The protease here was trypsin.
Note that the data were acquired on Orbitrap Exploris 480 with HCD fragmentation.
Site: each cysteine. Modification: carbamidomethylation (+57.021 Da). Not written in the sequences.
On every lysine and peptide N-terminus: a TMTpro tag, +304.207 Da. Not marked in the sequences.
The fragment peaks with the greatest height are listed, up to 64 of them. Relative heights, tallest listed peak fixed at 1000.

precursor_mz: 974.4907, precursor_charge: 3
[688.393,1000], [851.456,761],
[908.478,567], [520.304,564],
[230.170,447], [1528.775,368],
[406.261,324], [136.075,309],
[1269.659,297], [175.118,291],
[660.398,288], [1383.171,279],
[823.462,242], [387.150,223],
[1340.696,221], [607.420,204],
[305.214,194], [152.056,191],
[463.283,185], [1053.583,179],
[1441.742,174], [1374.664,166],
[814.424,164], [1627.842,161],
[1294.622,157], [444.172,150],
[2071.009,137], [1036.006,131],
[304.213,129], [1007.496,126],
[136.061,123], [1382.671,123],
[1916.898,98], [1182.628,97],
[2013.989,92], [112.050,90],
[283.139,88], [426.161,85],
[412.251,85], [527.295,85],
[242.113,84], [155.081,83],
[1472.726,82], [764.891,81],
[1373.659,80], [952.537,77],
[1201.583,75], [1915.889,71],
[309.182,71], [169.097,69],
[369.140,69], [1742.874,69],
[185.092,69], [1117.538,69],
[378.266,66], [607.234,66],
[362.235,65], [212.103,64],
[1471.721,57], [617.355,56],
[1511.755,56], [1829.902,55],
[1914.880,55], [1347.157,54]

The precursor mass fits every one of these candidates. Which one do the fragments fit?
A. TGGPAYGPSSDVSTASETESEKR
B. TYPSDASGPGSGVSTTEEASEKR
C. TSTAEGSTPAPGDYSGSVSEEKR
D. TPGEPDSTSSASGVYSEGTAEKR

Pick A, TGGPAYGPSSDVSTASETESEKR. b and y ions matched in the spectrum: 31 for A, 6 for B, 8 for C and 4 for D.

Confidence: very high, 99%
Ions assigned: 136.08 [imm. Y], 155.08 [internal GP], 169.10 [internal PA], 175.12 [y1], 185.09 [internal PS], 212.10 [internal GGP], 242.11 [internal GPS], 283.14 [internal GGPA], 304.21 [y2++], 305.21 [tag ion], 378.27 [a1], 387.15 [internal PSSD], 406.26 [b1], 412.25 [y4++], 463.28 [b2], 520.30 [b3], 527.30 [y6++], 607.42 [y2], 617.36 [b4], 660.40 [a5], 688.39 [b5], 764.89 [y11++], 814.42 [y12++], 823.46 [a6], 851.46 [b6], 908.48 [b7], 952.54 [y5], 1007.50 [y16++], 1036.01 [y17++], 1053.58 [y6], 1117.54 [y18++], 1182.63 [y7], 1201.58 [y20++], 1269.66 [y8], 1294.62 [b11], 1340.70 [y9], 1441.74 [y10], 1511.76 [y11-NH3], 1528.78 [y11], 1627.84 [y12], 1742.87 [y13], 1829.90 [y14], 2013.99 [y16], 2071.01 [y17]